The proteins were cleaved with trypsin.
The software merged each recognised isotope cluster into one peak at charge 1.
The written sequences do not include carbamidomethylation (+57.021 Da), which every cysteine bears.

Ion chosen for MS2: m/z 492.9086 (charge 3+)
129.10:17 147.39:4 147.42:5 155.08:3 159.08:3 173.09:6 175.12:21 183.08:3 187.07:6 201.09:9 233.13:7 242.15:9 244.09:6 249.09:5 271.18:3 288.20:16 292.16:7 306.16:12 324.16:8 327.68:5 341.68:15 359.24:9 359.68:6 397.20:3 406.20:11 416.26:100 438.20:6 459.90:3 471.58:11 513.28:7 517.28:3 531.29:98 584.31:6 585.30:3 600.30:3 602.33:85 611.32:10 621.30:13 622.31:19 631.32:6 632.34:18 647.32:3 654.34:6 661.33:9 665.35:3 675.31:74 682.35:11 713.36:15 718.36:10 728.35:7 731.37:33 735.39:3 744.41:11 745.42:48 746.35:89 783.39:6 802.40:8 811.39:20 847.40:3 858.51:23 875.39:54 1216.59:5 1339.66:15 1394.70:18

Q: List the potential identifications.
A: M[Oxidation]LREEAEADGALR (99%)

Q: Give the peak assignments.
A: 416.26 y4 | 531.29 y5 | 746.35 b6 | 602.33 y6 | 675.31 b5 | 875.39 b7 | 731.37 y7 | 175.12 y1 | 811.39 b7-CH4SO | 288.20 y2 | 713.36 y7-H2O | 682.35 b6-CH4SO | 406.20 y11^3 | 471.58 precursor-CH4SO^3 | 718.36 a6 | 611.32 b5-CH4SO | 242.15 int GAL | 201.09 int EA | 359.24 y3 | 802.40 y8 | 513.28 y5-H2O | 233.13 a2 | 584.31 y6-H2O | 438.20 b7^2 | 244.09 int ADG | 173.09 int EA-CO | 187.07 int AD | 1216.59 y11 | 183.08 int EA-H2O | 647.32 a5 | 271.18 y2-NH3 | 159.08 int AD-CO | 585.30 y6-NH3 | 847.40 a7